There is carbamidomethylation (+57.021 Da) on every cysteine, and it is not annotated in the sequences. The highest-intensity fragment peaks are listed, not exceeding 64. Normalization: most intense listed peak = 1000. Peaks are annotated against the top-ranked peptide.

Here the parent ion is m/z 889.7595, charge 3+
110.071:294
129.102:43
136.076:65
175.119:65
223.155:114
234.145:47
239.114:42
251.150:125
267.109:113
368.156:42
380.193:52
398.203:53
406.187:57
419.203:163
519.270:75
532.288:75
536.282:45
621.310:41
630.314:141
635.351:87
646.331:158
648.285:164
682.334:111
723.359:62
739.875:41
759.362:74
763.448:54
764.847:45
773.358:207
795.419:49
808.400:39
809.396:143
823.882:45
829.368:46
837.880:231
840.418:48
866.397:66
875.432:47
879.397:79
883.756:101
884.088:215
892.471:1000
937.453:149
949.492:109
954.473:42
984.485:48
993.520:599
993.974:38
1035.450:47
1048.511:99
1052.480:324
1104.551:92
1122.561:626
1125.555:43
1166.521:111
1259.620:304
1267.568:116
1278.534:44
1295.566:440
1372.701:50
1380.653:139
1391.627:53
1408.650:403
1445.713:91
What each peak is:
175.119,y1
406.187,y3
519.270,y4
682.334,y5
795.419,y6
892.471,y7
993.520,y8
1122.561,y9
1259.620,y10
630.314,y10^2
1372.701,y11
808.400,y13^2
419.203,b3
532.288,b4
646.331,b5
809.396,b6
937.453,b7
1052.480,b8
1166.521,b9
1295.566,b10
648.285,b10^2
1408.650,b11
773.358,b12^2
837.880,b13^2
1104.551,y9-H2O
621.310,y10-H2O^2
1035.450,b8-NH3
1278.534,b10-NH3
1391.627,b11-NH3
764.847,b12-NH3^2
829.368,b13-NH3^2
879.397,b14-H2O^2
1267.568,a10
1380.653,a11
883.756,prec-H2O^3
884.088,prec-NH3^3
223.155,internal-LH-CO
239.114,internal-HE-CO
251.150,internal-LH
267.109,internal-HE
368.156,internal-HET
380.193,internal-ELH
110.071,imm H
136.076,imm Y
ID: RFDINYQDNELHETPLYLACR (0.99)
Modifications: only the fixed ones
Elemental formula: C117H175N33O37S
Share of listed intensity explained: 86%
Cleavages seen: 17 of 20
Organism: Saccharomyces cerevisiae
Neutral mass: 2666.257 Da

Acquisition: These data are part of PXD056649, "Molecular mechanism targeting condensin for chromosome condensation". Organism of origin: Saccharomyces cerevisiae. Experimental condition: material: recombinant full-length Sgo1 with condensin holo-complex; treatment: BS3 crosslinking; extract: gel band, GluC then trypsin digest. Cleaved with trypsin. The mass spectrometer used for acquisition was Orbitrap Fusion Lumos.